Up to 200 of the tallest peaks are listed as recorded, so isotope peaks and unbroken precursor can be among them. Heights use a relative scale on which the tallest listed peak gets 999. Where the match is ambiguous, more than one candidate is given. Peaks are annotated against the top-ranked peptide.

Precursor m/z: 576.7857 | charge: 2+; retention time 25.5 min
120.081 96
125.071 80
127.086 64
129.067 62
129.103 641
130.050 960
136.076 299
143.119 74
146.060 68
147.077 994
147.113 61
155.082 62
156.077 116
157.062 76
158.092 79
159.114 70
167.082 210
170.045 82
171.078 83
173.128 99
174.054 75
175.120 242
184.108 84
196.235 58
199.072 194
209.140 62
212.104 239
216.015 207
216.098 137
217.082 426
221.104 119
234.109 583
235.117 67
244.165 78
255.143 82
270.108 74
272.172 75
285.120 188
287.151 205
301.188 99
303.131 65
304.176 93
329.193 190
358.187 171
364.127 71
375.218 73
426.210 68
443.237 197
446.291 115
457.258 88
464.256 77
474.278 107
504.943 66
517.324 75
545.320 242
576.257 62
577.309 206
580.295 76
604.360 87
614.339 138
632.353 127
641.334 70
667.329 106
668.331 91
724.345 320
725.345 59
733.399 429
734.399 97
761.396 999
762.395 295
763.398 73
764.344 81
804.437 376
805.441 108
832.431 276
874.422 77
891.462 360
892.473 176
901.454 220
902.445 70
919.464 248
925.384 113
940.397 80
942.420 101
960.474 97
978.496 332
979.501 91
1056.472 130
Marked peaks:
ion	m/z
y1 +Q	147.077
y2 +S	234.109
b2 +FR	304.176
b3 +A	375.218
b4 +V	474.278
b5 +A	545.320
b6 +S	632.353
b7 +E	761.396
b8 +A	832.431
b9 +S	919.464
y1-H2O	129.067
y1-NH3	130.050
y2-H2O	216.098
y2-NH3	217.082
y3-H2O	303.131
b2-NH3	287.151
b3-NH3	358.187
b4-NH3	457.258
b6-H2O	614.339
b9-H2O	901.454
b9-NH3	902.445
a4	446.291
a5	517.324
a6	604.360
a7	733.399
a8	804.437
F immonium	120.081
a7 iso1	734.399
b7 iso1	762.395
b7 iso2	763.398
a8 iso1	805.441
Proposed sequence: FRAVASEASSQ, 99%
Molecular formula: C48H77N15O18
Mass error: -0.2 ppm
Explained intensity: 52%
Bond coverage: 9 of 10
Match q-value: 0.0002
From protein: Neutral protease 2 homolog AFUA_4G13750 (AFUA_4G13750, Q4WQR6)
Observed mass: 1151.557 Da
Peptide ends: one end was not made by the enzyme

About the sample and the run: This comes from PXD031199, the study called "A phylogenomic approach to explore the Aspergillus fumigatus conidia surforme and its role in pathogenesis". Experimental condition: material: conidial surface peptides (trypsin shaving); medium: potato dextrose agar. Protease used: trypsin. The measurements were made on Q Exactive HF.